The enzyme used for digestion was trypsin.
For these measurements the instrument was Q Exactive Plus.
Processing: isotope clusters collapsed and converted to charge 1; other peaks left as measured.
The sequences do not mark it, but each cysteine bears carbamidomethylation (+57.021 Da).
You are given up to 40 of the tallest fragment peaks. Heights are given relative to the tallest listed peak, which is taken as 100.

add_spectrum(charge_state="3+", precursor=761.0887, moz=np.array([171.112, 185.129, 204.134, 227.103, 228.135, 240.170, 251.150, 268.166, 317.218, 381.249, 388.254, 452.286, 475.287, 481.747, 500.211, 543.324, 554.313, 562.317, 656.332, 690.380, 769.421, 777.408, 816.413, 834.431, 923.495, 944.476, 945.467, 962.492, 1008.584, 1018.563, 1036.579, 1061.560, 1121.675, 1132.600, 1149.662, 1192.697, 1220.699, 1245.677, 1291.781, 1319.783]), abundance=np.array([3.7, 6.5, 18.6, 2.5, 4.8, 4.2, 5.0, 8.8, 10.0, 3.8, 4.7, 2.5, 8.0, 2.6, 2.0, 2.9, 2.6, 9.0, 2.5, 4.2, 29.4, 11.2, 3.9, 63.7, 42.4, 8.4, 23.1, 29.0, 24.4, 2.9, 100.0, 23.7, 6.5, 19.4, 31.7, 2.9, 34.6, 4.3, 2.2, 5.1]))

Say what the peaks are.
- 204.13: y2 +GK
- 317.22: y3 +L
- 388.25: y4 +A
- 475.29: y5 +S
- 562.32: y6 +S
- 690.38: y7 +Q
- 777.41: y8 +S
- 834.43: y9 +G
- 962.49: y10 +Q
- 481.75: y10^2
- 1061.56: y11 +V
- 1132.60: y12 +A
- 1245.68: y13 +I
- 543.32: b5
- 769.42: b7 +PE
- 923.50: b9 +PG
- 1036.58: b10 +I
- 1149.66: b11 +I
- 1220.70: b12 +A
- 816.41: y9-H2O
- 944.48: y10-H2O
- 945.47: y10-NH3
- 228.14: b4-NH3^2
- 1018.56: b10-H2O
- 1008.58: a10
- 1192.70: a12
- 171.11: int(GI)
- 185.13: int(IA)
- 227.10: int(PE)
- 268.17: int(PGI)
- 381.25: int(PGII)
- 452.29: int(PGIIA)

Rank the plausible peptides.
LTTRAPEPGIIAVQGSQSSALGK (very strong, 99%)

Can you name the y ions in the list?
y2, y3, y4, y5, y6, y7, y8, y9, y10, y11, y12 and y13.

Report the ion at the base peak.
Assignment for m/z 1036.579: b10, i.e. the first 10 residues (LTTRAPEPGI), charge 1+.

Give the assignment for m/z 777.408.
m/z 777.408 is labelled y8, which refers to the last 8 residues (SQSSALGK), charge 1+.

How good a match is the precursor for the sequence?
Expected m/z 761.0885; deviation +0.2 ppm.